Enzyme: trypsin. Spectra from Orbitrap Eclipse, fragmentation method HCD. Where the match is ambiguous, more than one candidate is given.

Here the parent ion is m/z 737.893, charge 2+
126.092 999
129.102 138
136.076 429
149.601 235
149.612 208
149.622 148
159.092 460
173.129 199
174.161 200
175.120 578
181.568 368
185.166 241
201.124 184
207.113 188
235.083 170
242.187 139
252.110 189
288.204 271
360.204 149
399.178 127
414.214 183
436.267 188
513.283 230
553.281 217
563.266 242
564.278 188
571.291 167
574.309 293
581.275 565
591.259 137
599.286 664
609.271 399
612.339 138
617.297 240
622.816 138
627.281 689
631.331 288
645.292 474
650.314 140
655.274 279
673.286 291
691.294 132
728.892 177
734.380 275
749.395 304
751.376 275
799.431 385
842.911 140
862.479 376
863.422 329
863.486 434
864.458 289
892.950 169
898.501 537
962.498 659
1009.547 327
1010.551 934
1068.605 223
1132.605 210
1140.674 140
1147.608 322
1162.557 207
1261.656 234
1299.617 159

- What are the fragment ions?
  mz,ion
175.120,y1 +R
288.204,y2 +L
564.278,y4 +EM[Oxidation]
734.380,y5 +K[Acetyl]
863.422,y6 +E
962.498,y7 +V
1132.605,y8 +K[Acetyl]
513.283,b4
612.339,b5 +V
799.431,y6-CH4SO
898.501,y7-CH4SO
1068.605,y8-CH4SO
129.102,a2
728.892,precursor-H2O++
126.092,Imm-K(ac)-NH3
159.092,Imm-W

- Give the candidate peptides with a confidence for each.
  VGWK[Acetyl]VEK[Acetyl]EM[Oxidation]LR
Certainty: 90%

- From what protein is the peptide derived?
  tRNA (uracil-O(2)-)-methyltransferase (TRM44, Q02648), residues 504 to 514.

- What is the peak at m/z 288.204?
  The ion y2 gives the peak at m/z 288.204; it corresponds to the last 2 residues (LR), charge 1+.

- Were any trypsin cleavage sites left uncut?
  No missed sites.

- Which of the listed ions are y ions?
  y1, y2, y4, y5, y6, y7 and y8.